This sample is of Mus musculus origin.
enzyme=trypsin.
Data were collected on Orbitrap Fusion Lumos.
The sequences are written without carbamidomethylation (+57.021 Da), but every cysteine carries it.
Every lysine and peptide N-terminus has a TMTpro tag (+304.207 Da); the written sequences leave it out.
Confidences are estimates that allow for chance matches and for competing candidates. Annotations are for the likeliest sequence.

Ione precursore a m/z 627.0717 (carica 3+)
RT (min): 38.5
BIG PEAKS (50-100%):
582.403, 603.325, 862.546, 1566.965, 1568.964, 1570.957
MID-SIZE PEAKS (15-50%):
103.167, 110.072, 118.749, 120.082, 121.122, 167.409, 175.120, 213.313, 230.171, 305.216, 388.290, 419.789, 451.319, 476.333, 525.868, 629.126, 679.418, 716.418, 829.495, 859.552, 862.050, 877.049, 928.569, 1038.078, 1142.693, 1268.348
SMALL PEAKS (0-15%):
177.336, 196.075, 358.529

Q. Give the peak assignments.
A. 175.120 y1; 603.325 y7; 716.418 y8; 829.495 y9; 928.569 y10; 1142.693 y12; 419.789 b2 2+; 476.333 b3 2+; 525.868 b4 2+; 582.403 b5 2+; 305.216 whole tag

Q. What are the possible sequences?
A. KTLVLIGASGVGR (0.99)

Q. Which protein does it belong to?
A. 55 kDa erythrocyte membrane protein (Mpp1, P70290), residues 283 to 295.

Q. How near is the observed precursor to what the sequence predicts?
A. Computed m/z 627.0710, giving +1.1 ppm error.

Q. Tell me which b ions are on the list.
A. b2, b3, b4 and b5.